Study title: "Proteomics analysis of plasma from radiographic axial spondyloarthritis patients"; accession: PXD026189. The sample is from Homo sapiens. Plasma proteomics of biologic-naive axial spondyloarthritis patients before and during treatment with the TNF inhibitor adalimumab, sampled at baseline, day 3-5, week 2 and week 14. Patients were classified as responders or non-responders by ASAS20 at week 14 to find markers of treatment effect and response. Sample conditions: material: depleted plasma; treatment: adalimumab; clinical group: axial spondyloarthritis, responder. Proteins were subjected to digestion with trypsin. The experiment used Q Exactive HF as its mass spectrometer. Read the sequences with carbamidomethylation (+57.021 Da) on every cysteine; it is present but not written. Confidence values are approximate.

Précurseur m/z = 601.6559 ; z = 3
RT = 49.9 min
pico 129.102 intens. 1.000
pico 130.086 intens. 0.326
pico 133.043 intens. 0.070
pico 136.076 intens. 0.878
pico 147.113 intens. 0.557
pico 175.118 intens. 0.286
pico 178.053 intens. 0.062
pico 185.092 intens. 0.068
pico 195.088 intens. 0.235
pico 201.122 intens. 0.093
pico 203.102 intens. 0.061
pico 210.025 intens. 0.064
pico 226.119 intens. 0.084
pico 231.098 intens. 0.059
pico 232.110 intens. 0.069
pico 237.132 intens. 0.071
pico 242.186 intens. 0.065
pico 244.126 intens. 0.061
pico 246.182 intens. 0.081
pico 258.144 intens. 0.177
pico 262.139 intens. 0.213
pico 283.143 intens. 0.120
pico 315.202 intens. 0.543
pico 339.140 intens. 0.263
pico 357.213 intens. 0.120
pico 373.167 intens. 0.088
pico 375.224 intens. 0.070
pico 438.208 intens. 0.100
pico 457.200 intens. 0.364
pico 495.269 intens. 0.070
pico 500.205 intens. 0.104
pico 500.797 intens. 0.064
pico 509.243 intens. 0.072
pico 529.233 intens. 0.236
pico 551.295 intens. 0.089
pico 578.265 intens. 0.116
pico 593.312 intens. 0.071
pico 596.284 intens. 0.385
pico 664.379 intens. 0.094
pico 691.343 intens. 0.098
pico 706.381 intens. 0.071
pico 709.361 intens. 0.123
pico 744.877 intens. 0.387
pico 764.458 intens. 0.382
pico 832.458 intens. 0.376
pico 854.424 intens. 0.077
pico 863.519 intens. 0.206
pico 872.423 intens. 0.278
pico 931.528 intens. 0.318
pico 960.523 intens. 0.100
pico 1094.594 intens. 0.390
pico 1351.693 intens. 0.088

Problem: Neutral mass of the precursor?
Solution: First m/z − 1.00728, then × 3: 1801.946 Da.

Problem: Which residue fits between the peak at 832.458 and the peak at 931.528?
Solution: Taking the difference yields 99.070, in agreement with valine (V), residue mass 99.068.

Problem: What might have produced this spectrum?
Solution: HGLSNSIYVFVRDPAK
Estimated confidence: very strong, 99%
Alternatives: -

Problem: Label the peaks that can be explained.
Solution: 129.102 = y1-18, 130.086 = y1-17, 136.076 = Imm-Y, 147.113 = y1, 195.088 = b2, 201.122 = y2-17, 258.144 = int GLS, 315.202 = y3, 509.243 = b5, 578.265 = b6-18, 596.284 = b6, 691.343 = b7-18, 709.361 = b7, 744.877 = b13^2+, 832.458 = y7, 854.424 = b8-18, 872.423 = b8, 931.528 = y8, 1094.594 = y9

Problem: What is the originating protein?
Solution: Mast/stem cell growth factor receptor Kit (KIT, P10721), residues 101 to 116.

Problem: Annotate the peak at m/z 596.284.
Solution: You are looking at b6 at m/z 596.284, which corresponds to the first 6 residues (HGLSNS), charge 1+.

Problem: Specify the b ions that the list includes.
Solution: b2, b5, b6, b7, b8 and b13.